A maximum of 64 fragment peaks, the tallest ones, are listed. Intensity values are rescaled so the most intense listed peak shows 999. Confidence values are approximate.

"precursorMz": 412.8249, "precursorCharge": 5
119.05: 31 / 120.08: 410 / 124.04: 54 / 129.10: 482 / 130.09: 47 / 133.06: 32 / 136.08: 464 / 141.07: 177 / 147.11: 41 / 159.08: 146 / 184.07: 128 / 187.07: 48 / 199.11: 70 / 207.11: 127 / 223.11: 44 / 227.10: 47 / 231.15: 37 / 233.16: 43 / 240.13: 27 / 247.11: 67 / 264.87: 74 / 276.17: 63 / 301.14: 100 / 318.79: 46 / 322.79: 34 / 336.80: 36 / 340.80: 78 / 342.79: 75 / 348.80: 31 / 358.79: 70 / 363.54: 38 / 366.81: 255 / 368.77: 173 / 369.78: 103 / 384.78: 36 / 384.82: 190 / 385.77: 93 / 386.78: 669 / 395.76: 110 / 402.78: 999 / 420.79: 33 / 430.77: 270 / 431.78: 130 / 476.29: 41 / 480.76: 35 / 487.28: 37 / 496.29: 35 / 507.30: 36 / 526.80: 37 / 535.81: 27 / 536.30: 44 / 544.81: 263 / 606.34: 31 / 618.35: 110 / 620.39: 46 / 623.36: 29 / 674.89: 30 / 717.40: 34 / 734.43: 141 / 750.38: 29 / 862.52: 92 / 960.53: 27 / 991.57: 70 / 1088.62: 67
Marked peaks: y(1)+ +K at 147.11; y(4)+ +RGF at 507.30; y(5)+ +I at 620.39; y(6)+ +N at 734.43; y(7)+ +K at 862.52; y(8)+ +E at 991.57; y(8)++ at 496.29; y(9)+ +P at 1088.62; y(9)++ at 544.81; y(9)+++ at 363.54; y(10)++ +F at 618.35; y(11)++ +I at 674.89; b(2)+ +GE at 187.07; y(1)-H2O+ at 129.10; y(1)-NH3+ at 130.09; y(2)-H2O+ at 276.17; y(6)-NH3+ at 717.40; y(8)-H2O++ at 487.28; y(9)-H2O++ at 535.81; y(9)-NH3++ at 536.30; a(2)+ at 159.08; internal SFKI at 476.29; immonium F at 120.08; immonium Y at 136.08
Hits:
#1 GEYSFKIFPEKNIRGFK: very strong
Mods: none | Chemical formula: C98H146N24O25 | Precursor mass error: -0.5 ppm | Protein: Endoglin (ENG, P17813) | Residues whose order the peaks leave open: G1-E2, Y3-K6, R14-F16

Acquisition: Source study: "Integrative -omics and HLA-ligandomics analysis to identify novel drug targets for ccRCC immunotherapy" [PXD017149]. Derived from Homo sapiens. Sample conditions: material: tumor tissue; clinical group: clear cell renal cell carcinoma; extract: HLA class II peptides (Tü39 and L243 immunoprecipitation). Digestion protocol: none (no protease). Instrument and fragmentation method: LTQ Orbitrap, HCD.